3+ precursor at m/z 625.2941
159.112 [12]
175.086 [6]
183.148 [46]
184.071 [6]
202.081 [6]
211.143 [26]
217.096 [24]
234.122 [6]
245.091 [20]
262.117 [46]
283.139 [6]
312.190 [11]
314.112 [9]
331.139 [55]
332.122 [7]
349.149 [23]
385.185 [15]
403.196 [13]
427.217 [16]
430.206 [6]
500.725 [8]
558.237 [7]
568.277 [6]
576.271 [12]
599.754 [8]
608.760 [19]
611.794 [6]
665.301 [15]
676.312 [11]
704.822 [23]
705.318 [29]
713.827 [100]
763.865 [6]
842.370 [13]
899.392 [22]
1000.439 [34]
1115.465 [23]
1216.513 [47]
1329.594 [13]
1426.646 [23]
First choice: FNSVPLTDTGHERQSEG [99%]
PTMs: none
Molecular formula: C78H120N24O30
Monoisotopic mass: 1872.8602 Da
Precursor neutral mass: 1872.860 Da
Peak annotations: 713.827 = y13^2, 331.139 = b3-H2O, 1216.513 = y11, 262.117 = b2, 183.148 = internal PL-CO, 1000.439 = y9, 705.318 = y6, 211.143 = internal PL, 349.149 = b3, 1115.465 = y10, 704.822 = y13-H2O^2, 1426.646 = y13, 899.392 = y8, 245.091 = b2-NH3, 608.760 = y11^2, 427.217 = internal PLTD, 665.301 = y12^2, 842.370 = y7, 1329.594 = y12, 576.271 = y5, 312.190 = internal PLT, 500.725 = y9^2, 599.754 = y11-H2O^2, 332.122 = b3-NH3, 558.237 = y10^2, 430.206 = b4-H2O, 234.122 = a2, 184.071 = internal NS-H2O, 202.081 = internal NS

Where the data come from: Taxon: Homo sapiens. The method of fragmentation was HCD.